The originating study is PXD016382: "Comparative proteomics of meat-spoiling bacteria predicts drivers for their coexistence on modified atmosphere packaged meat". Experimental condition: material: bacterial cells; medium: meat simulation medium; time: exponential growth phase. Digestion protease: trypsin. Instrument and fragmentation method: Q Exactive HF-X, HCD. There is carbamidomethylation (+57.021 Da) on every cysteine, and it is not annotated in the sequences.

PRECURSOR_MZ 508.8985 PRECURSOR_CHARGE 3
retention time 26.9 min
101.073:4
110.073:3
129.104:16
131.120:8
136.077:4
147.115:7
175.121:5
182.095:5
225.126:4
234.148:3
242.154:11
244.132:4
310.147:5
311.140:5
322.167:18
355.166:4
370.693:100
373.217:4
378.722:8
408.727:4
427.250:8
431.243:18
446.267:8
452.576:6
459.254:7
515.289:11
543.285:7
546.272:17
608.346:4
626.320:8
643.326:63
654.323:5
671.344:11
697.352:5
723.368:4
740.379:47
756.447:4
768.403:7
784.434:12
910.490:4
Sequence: NEQGMAHAAM(+15.99)AYSK
Estimated confidence: 35%
Not ruled out: NEQGM(+15.99)AHAAMAYSK (prob. 20%); other (prob. 45%)
Positional isomers that this scan does not fully resolve.
Peak assignments (first sequence): 147.115 = y1 | 136.077 = imm Y | 234.148 = y2 | 110.073 = imm H